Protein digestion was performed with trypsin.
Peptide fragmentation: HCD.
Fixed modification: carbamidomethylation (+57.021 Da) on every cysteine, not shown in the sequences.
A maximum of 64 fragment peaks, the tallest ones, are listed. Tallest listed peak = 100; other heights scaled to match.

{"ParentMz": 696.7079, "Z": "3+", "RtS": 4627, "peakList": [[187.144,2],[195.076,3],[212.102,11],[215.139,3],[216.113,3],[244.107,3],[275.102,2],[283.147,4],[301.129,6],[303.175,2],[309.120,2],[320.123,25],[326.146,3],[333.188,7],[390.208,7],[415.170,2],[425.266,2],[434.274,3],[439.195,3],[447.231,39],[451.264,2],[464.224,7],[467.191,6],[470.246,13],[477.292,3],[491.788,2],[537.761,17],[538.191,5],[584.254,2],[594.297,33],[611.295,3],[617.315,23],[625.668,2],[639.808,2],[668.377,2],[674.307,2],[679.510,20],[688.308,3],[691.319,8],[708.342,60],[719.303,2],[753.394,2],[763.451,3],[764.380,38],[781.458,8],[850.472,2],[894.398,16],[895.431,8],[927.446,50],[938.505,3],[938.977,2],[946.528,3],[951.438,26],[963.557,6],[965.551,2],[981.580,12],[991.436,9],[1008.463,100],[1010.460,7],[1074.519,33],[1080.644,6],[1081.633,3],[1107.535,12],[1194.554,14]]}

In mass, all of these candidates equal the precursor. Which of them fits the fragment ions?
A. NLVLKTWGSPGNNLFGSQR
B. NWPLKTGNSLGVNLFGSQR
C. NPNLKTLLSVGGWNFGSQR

Final answer: C, NPNLKTLLSVGGWNFGSQR. Matching b and y ions: 4 for A, 5 for B and 15 for C.

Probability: 0.99
Annotation: int TL-CO 187.144, b(2)-NH3+ 195.076, b(2)+ 212.102, int TL 215.139, int GW-CO 216.113, int GW 244.107, int WN 301.129, y(2)+ 303.175, b(3)-NH3+ 309.120, b(3)+ 326.146, y(3)+ 390.208, int GGWN 415.170, y(7)-NH3++ 439.195, y(4)+ 447.231, y(5)+ 594.297, b(6)+ 668.377, y(6)-NH3+ 691.319, y(6)+ 708.342, b(7)-H2O+ 763.451, b(7)+ 781.458, y(8)+ 951.438, b(9)-H2O+ 963.557, b(9)+ 981.580, y(9)-NH3+ 991.436, y(9)+ 1008.463, b(10)+ 1080.644, y(10)+ 1107.535, y(11)+ 1194.554
Looks chimeric with: DGFFYFFHGTR, charge 2, m/z 697.32; its peaks: b(3)+ 320.123, y(3)+ 333.188, b(4)+ 467.191, y(4)+ 470.246, y(5)+ 617.315, y(6)+ 764.380, y(7)+ 927.446, y(8)+ 1074.519